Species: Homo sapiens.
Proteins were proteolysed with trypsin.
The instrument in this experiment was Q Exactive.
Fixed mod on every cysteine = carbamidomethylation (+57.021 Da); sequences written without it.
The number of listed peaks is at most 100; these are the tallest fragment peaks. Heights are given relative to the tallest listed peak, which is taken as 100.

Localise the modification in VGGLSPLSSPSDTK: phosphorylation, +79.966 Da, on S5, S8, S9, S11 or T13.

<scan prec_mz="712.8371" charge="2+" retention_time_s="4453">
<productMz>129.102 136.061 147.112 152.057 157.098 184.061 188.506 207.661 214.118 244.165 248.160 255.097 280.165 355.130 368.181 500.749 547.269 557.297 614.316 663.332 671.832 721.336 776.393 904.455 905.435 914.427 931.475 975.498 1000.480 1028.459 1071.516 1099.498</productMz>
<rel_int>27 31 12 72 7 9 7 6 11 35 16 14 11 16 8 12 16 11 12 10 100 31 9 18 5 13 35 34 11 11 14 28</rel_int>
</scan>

Agreement with y7 at 721.336 and y9 at 931.475 is found for S5 but not for S8. Placement on S5 fits y7 at 721.336 and y9 at 931.475; placement on S9 does not. ion(s): y5 at 547.269, y7 at 721.336 and y9 at 931.475 | fits: S5 | does not fit: S11. The modification is placed on S5, which gives VGGLS[+79.9663]PLSSPSDTK.

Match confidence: 0.99
What each peak is: y9 (931.475) | y7 (721.336) | a2 (129.102) | y2 (248.160) | y5 (547.269) | y13-H3PO4^2 (614.316) | y1 (147.112) | y10-H3PO4^2 (500.749) | b3 (214.118) | y11-H3PO4^2 (557.297) | b2 (157.098)